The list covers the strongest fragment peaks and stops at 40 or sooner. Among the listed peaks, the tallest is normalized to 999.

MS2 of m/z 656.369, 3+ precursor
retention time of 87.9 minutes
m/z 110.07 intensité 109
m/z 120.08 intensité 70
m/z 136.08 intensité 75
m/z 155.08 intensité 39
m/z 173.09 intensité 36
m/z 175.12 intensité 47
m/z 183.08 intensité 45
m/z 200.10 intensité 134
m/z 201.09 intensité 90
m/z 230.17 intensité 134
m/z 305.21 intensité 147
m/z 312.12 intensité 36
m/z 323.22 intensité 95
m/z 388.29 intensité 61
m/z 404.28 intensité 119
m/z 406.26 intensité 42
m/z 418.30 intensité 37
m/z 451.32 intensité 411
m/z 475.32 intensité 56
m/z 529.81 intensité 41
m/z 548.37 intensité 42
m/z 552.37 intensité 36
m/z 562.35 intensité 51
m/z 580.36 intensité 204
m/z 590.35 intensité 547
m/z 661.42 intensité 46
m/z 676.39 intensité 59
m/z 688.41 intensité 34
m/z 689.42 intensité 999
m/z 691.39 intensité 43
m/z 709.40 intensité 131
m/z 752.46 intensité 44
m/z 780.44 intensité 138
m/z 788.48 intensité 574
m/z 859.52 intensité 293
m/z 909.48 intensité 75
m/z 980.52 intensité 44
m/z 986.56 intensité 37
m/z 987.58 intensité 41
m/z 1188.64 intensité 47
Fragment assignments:
451.32,y1+ +K[TMTpro]
580.36,y2+ +E
709.40,y3+ +E
780.44,y4+ +A
909.48,y5+ +E
980.52,y6+ +A
404.28,b1+ +[TMTpro]-V
475.32,b2+ +A
590.35,b3+ +D
689.42,b4+ +V
788.48,b5+ +V
859.52,b6+ +A
987.58,b7+ +Q
691.39,y3-H2O+
562.35,a3+
661.42,a4+
173.09,int(AE-CO)
183.08,int(AE-H2O)
200.10,int(AQ)
201.09,int(AE)
305.21,whole tag
Putative peptide: [TMTpro]-VADVVAQAEAEEK[TMTpro]
Confidence in the match: almost certain
PTMs: a TMTpro tag on the N-terminus and a TMTpro tag on K13 | Elemental formula: C73[13C]14H145N17[15N]4O29 | Calculated mass: 1966.0868 Da | Matched intensity: 80% | Cleavages seen: 12 of 12 | Protein match: Torsin-4A (Tor4a, Q8BH02) | Location: 242-254 | Protein's organism: Mus musculus | Precursor neutral mass: 1966.085 Da

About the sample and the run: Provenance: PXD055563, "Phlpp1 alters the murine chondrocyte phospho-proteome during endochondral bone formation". Sample origin: Mus musculus. Experimental condition: material: chondrocytes; extract: total protein (unenriched); fraction: 07. Protein cleavage by trypsin. Acquisition instrument: Orbitrap Fusion Lumos.